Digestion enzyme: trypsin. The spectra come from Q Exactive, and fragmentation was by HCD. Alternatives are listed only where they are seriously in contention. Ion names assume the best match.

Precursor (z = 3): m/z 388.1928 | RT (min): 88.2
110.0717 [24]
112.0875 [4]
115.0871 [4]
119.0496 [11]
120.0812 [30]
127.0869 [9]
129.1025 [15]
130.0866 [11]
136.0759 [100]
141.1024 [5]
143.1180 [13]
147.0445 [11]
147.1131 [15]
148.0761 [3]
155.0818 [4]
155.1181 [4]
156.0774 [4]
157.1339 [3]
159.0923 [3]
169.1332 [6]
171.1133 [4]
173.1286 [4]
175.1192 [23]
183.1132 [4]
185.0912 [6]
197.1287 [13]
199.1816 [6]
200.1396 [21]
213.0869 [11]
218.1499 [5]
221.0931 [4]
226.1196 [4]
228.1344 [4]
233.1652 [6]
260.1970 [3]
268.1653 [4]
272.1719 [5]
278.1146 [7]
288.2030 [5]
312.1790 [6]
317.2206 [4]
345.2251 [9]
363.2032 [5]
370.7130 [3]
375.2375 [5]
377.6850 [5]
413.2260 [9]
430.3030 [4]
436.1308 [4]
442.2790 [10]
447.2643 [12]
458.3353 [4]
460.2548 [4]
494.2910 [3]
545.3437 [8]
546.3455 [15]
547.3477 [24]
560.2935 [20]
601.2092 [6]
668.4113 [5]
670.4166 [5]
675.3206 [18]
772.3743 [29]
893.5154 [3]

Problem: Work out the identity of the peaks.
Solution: y1 +R (175.1192), y2 +H (312.1790), y3 +T (413.2260), y4 +F (560.2935), y5 +D (675.3206), y6 +P (772.3743), b2 +YG (221.0931), b3 +G (278.1146), y6-H2O++ (377.6850), internal-GI-CO (143.1180), internal-GI (171.1133), internal-PD-CO (185.0912), internal-PD (213.0869), internal-GGI (228.1344), internal-GIP (268.1653), immonium H (110.0717), immonium R-NH3 (112.0875), immonium F (120.0812), immonium Y (136.0759)

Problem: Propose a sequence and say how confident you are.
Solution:
1. YGGIPDFTHR 99%

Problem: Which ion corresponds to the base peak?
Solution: m/z: 136.0759 | Ion: immonium Y | Description: the immonium ion of tyrosine

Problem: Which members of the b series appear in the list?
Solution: b2 and b3.

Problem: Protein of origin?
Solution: Trimethylguanosine synthase (TGS1, A0A8V0XK79, Gallus gallus), residues 481 to 490; the same sequence is also encoded elsewhere (other genes: 1).